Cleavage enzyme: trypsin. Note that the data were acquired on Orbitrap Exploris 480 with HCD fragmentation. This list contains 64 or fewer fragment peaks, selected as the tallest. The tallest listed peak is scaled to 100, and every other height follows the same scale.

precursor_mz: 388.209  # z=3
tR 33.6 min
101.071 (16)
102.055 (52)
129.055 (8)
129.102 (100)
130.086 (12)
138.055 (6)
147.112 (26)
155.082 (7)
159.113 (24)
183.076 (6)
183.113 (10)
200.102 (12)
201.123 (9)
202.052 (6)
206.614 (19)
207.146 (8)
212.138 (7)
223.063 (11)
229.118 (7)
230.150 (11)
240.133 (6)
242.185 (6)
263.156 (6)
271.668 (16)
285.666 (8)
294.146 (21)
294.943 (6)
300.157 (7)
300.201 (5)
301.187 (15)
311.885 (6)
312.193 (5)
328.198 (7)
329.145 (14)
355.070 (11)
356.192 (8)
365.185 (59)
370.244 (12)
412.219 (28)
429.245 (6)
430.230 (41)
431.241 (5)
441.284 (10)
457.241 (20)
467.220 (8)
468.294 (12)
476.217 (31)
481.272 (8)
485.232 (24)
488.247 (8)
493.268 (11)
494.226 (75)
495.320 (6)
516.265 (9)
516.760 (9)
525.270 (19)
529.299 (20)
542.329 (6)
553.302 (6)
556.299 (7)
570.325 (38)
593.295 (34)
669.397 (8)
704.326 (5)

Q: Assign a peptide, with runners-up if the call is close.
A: IKQAEVEAM(ox)K
Certainty: 99%

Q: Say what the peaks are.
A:
| m/z | ion |
|---|---|
| 129.102 | y1-H2O |
| 494.226 | y4 |
| 365.185 | y3 |
| 102.055 | Imm-E |
| 430.230 | y4-CH4SO |
| 570.325 | b5 |
| 593.295 | y5 |
| 476.217 | y4-H2O |
| 147.112 | y1 |
| 294.146 | y2 |
| 457.241 | internal KQAE |
| 529.299 | y5-CH4SO |
| 525.270 | y9++ |
| 101.071 | Imm-Q |
| 301.187 | y3-CH4SO |
| 329.145 | internal QAE |
| 130.086 | y1-NH3 |
| 370.244 | b3 |
| 230.150 | y2-CH4SO |
| 493.268 | y9-CH4SO++ |
| 441.284 | b4 |
| 516.760 | y9-NH3++ |
| 516.265 | y9-H2O++ |
| 285.666 | b5++ |
| 669.397 | b6 |
| 328.198 | internal KQA |
| 300.157 | internal AEV |
| 212.138 | b4-H2O++ |
| 242.185 | b2 |
| 542.329 | a5 |
| 553.302 | b5-NH3 |
| 704.326 | y6-H2O |

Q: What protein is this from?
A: ATP synthase subunit b 1 (atpF1, Q1MKS9, Rhizobium johnstonii), residues 110 to 119 (other genes whose proteins hold it: 1).

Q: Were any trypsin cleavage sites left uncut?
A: n = 1; after K2.

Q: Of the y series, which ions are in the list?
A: y1, y2, y3, y4, y5 and y9.

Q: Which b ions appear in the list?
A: b2, b3, b4, b5 and b6.